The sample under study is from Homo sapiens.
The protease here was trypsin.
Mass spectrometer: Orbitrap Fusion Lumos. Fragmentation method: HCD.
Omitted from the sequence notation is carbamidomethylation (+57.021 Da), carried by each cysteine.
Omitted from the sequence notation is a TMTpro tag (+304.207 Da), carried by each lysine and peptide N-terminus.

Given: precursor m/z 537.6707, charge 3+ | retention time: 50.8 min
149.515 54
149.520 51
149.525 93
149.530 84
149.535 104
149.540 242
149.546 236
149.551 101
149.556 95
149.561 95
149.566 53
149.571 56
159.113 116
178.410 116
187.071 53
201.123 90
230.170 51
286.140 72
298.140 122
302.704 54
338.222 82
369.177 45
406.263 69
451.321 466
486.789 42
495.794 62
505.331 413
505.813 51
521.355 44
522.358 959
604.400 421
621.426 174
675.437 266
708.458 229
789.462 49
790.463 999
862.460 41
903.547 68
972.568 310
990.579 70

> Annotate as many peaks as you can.
451.321 [y1 +K] | 522.358 [y2 +A] | 621.426 [y3 +V] | 708.458 [y4 +S] | 406.263 [b1 +T] | 505.331 [b2 +V] | 604.400 [b3 +V] | 675.437 [b4 +A] | 790.463 [b5 +D] | 903.547 [b6 +I] | 990.579 [b7 +S] | 302.704 [y3-NH3^2] | 495.794 [y7-NH3^2] | 972.568 [b7-H2O] | 187.071 [AD internal] | 201.123 [IS internal] | 286.140 [VAD internal]

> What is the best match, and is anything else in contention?
TVVADISVAK (prob. 0.99)

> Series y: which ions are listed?
y1, y2, y3 and y4.

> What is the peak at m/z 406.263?
For m/z 406.263, the assignment is b1: the first residue (T), charge 1+.

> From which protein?
Alcohol dehydrogenase class-3 (ADH5, P11766), residues 150 to 159.